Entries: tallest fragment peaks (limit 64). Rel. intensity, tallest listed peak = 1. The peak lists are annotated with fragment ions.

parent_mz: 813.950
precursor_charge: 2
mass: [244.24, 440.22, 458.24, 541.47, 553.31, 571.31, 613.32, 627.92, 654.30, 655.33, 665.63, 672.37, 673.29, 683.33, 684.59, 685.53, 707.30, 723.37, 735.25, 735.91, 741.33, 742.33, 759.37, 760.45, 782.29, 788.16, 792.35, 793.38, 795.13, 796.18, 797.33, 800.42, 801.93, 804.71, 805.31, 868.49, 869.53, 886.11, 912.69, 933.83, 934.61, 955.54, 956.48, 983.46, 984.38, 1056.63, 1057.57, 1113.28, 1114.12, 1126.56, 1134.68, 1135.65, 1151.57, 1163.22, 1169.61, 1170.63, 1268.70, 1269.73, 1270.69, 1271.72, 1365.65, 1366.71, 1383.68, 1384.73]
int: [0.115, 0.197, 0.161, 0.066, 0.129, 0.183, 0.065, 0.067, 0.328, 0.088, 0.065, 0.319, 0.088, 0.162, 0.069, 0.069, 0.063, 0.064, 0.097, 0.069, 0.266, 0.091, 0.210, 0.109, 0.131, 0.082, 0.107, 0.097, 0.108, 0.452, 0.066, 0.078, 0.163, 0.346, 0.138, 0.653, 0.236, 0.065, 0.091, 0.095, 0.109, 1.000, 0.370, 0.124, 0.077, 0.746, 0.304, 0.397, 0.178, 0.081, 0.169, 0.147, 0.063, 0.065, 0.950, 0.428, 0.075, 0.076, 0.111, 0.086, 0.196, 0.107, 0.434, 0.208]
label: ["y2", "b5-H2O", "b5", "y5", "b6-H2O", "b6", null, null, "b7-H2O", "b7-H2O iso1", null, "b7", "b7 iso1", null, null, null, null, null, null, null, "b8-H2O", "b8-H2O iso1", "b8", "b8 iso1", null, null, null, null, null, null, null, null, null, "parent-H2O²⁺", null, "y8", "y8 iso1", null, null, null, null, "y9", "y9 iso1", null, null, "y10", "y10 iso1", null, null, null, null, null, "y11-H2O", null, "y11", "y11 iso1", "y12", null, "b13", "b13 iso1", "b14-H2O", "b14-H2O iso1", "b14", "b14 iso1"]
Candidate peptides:
#1 GAETVLTSPTELALPK	0.99
Explained intensity: 69% | Bond coverage: 8 of 15 | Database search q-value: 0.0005 | Order not shown by the fragments: G1-T4, P9-E11, L12-A13, P15-K16

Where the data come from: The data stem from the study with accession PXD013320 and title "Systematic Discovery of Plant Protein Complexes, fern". The sample material stems from Ceratopteris richardii. Experimental condition: run type: fraction series; material: frond extract; extract: native extract, size exclusion chromatography. Digestion of the proteins employed trypsin. What were the spectra measured on? Orbitrap Fusion. Fragment m/z values are accurate only to about 0.5.